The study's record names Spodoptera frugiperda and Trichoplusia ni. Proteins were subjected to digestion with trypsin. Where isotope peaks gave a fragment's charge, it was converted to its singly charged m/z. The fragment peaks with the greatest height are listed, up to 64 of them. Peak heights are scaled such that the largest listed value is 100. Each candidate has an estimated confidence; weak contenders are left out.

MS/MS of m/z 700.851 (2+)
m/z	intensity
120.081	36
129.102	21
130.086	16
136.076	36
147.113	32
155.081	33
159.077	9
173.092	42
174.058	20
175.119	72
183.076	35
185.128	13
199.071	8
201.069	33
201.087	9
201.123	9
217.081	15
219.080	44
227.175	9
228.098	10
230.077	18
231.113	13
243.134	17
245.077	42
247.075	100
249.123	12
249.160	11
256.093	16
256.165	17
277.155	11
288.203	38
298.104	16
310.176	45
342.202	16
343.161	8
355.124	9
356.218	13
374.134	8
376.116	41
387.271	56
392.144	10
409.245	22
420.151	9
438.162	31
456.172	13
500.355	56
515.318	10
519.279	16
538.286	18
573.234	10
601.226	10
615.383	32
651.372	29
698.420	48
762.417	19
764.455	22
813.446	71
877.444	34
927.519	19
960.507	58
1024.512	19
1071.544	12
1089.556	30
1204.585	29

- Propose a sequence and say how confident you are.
  EADGTYILEVYK
Assignment confidence: secure

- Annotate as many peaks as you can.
  129.102: y1-H2O | 130.086: y1-NH3 | 136.076: Imm-Y | 147.113: y1 | 173.092: a2 | 183.076: b2-H2O | 201.087: b2 | 298.104: b3-H2O | 310.176: y2 | 342.202: int(LEV) | 355.124: b4-H2O | 356.218: int(ILE) | 409.245: y3 | 456.172: b5-H2O | 519.279: int(YILE) | 538.286: y4 | 651.372: y5 | 764.455: y6 | 927.519: y7

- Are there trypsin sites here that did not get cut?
  It has none.